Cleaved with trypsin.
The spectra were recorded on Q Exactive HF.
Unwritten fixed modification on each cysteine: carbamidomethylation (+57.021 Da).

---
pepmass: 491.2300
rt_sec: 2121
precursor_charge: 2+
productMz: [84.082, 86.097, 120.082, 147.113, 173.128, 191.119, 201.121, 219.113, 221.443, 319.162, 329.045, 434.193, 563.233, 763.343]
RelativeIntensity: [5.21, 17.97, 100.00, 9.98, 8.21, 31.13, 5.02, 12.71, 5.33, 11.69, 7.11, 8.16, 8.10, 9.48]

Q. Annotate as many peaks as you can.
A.
* 120.082 = imm. F
* 191.119 = a2
* 86.097 = imm. L/I
* 219.113 = b2
* 319.162 = y3
* 147.113 = y1
* 763.343 = y7
* 434.193 = y4
* 563.233 = y5
* 84.082 = imm. K-17

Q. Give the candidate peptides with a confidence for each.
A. FASLEDGDK
P(correct): 99%
Competing matches: -

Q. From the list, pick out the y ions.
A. y1, y3, y4, y5 and y7.